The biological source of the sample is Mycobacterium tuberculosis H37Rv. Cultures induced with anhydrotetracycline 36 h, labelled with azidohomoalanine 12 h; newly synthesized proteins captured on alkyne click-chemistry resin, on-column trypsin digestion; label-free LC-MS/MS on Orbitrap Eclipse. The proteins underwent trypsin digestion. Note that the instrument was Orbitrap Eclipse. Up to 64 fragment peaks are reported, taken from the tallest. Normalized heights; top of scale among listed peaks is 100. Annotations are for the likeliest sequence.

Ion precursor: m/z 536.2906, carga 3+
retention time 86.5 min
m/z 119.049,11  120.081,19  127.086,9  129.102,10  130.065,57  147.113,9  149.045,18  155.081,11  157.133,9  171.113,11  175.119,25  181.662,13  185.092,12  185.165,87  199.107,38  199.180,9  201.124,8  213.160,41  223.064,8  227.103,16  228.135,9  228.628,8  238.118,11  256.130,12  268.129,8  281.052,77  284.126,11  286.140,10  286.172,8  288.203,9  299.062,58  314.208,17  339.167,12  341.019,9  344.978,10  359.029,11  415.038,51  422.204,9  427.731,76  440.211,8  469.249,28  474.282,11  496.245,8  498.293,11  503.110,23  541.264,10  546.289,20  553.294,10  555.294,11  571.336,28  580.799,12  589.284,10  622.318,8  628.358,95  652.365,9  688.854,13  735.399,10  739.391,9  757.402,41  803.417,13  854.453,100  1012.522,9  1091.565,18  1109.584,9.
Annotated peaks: 175.119 -> y1 | 288.203 -> y2 | 474.282 -> y3 | 571.336 -> y4 | 286.172 -> y4²⁺ | 628.358 -> y5 | 757.402 -> y6 | 854.453 -> y7 | 427.731 -> y7²⁺ | 1012.522 -> y9 | 1109.584 -> y10 | 555.294 -> y10²⁺ | 213.160 -> b2 | 314.208 -> b3 | 498.293 -> b5 | 652.365 -> b7 | 739.391 -> y6-H2O | 469.249 -> y8-H2O²⁺ | 1091.565 -> y10-H2O | 546.289 -> y10-H2O²⁺ | 688.854 -> y13-H2O²⁺ | 735.399 -> b8-H2O | 185.165 -> a2 | 127.086 -> int(PG-CO) | 155.081 -> int(PG) | 171.113 -> int(TP-CO) | 185.092 -> int(PS) | 199.107 -> int(TP) | 201.124 -> int(VT) | 227.103 -> int(PE) | 238.118 -> int(PGT-H2O) | 256.130 -> int(PGT) | 268.129 -> int(TPS-H2O) | 284.126 -> int(PEG) | 286.140 -> int(TPS) | 339.167 -> int(PSPG) | 440.211 -> int(PSPGT)
Candidate peptides:
1. IVTPSPGTPEGPWLR (99%)
Explained intensity: 63%
Protein: Long-chain-fatty-acid--AMP ligase FadD28 (fadD28, P9WQ59)
Residues: 429-443
Organism: Mycobacterium tuberculosis
Precursor neutral mass: 1605.850 Da
Order not fixed by the main ion series: I1-V2, P4-S5